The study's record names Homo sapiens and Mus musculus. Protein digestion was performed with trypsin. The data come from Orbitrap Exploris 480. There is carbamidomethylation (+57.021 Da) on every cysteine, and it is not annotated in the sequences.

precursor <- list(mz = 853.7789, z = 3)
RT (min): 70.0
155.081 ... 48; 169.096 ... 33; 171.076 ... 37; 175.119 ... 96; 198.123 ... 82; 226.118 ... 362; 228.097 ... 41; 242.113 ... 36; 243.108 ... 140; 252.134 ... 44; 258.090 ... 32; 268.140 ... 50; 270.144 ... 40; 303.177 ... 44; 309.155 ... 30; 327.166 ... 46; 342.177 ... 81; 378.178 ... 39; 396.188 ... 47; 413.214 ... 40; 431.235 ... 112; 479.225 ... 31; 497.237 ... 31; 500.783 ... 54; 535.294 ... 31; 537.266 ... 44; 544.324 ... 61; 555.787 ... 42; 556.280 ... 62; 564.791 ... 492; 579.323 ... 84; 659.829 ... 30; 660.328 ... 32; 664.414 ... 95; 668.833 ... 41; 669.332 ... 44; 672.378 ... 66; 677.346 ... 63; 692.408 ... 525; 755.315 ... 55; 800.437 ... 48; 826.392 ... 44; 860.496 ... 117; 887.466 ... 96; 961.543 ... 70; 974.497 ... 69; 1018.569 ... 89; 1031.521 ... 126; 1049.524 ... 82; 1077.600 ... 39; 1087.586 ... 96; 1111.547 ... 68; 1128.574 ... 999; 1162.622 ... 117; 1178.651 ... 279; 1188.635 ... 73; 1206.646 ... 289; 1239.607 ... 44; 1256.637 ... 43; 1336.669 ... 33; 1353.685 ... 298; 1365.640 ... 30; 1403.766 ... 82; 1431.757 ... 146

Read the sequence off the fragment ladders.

For the precursor at m/z 853.7789 in charge state 3+, the neutral mass is 2558.315 Da.

With water plus a proton (19.018) as the starting point, the y ladder from the C-terminus reads:
y1 175.119: +156.101 = R
y2 303.177: +128.058 = Q
y3 431.235: +128.058 = Q
y4 544.324: +113.089 = L/I
y5 672.378: +128.054 = Q
y6 800.437: +128.059 = Q
y7 887.466: +87.029 = S
y8 974.497: +87.031 = S
y9 1031.521: +57.024 = G
y10 1128.574: +97.053 = P
y11 1256.637: +128.063 = Q
y12 1353.685: +97.048 = P
Delta (MH+ - last y): 1205.64 = residues left unassigned

The b series goes from the N-terminus, and its starting value is a proton (1.007):
b? 268.140: +267.133 = residues left unassigned
b? 579.323: +311.183 = residues left unassigned
b? 692.408: +113.085 = L/I
b? 860.496: +168.088 = a gap, perhaps A + P
b? 961.543: +101.047 = T
b? 1018.569: +57.026 = G
b? 1206.646: +188.077 = a gap, perhaps G + M, or S + T
b? 1431.757: +225.111 = a gap, perhaps P + Q

That gives <267.133><311.183>L<168.088>TG<188.077>PQPGSSQQLQQR; these steps do not settle the rest. Each L may be isoleucine.

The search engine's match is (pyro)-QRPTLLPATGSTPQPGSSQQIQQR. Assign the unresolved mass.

(pyro)-QR weighs 267.133, for the gap of 267.133.
PTL weighs 311.185, for the gap of 311.183.
PA weighs 168.090, for the gap of 168.088.
ST weighs 188.080, for the gap of 188.077.
Whole peptide: calculated 2558.320 Da, measured 2558.315.

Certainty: confident, 99%
Fragment matches: internal PG = 155.081, internal PA = 169.096, y1 = 175.119, internal PQ-CO = 198.123, internal PQ = 226.118, internal PGS = 242.113, internal PAT-H2O = 252.134, b2 = 268.140, internal PAT = 270.144, y2 = 303.177, internal TPQ-H2O = 309.155, internal TPQ = 327.166, y3 = 431.235, b10-H2O++ = 500.783, y4 = 544.324, y10-H2O++ = 555.787, y10-NH3++ = 556.280, y10++ = 564.791, b5 = 579.323, a6 = 664.414, y12-NH3++ = 668.833, y12-NH3++ isotope = 669.332, y5 = 672.378, y12++ = 677.346, b6 = 692.408, y6 = 800.437, b8 = 860.496, y7 = 887.466, b9 = 961.543, y8 = 974.497, b10 = 1018.569, y9 = 1031.521, b11-H2O = 1087.586, y10-NH3 = 1111.547, y10 = 1128.574, a12 = 1178.651, b12-H2O = 1188.635, b12 = 1206.646, y11-NH3 = 1239.607, y11 = 1256.637, y12-NH3 = 1336.669, y12 = 1353.685, a14 = 1403.766, b14 = 1431.757